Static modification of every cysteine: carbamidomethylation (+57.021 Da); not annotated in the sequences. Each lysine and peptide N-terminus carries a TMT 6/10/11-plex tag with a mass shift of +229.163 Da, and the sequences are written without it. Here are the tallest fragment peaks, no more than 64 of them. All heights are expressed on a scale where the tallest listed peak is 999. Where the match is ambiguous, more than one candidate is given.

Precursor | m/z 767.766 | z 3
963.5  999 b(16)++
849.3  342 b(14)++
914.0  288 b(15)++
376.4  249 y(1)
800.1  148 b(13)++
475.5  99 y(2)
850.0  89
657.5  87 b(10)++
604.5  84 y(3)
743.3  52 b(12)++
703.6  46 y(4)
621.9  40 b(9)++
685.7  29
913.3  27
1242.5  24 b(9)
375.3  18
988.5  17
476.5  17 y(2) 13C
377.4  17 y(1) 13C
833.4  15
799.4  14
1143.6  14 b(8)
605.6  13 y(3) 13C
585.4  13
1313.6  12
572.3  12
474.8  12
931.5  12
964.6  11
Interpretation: MQINAEQVVAGDLVEVK (0.99)
Formula: C95[13C]8H175N23[15N]2O31S
Intensity explained: 90%
Cleavages seen: 8 of 16
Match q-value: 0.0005
Organism: Sparus aurata
Precursor neutral mass: 2300.276 Da
Residues whose order the peaks leave open: M1-V8, G11-D12

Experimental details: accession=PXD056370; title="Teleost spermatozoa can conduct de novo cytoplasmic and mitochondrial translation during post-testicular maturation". Organism of origin: Sparus aurata. Digestion enzyme: trypsin. Fragmented using CID. Fragments were measured at unit resolution, so match them within 0.5 m/z.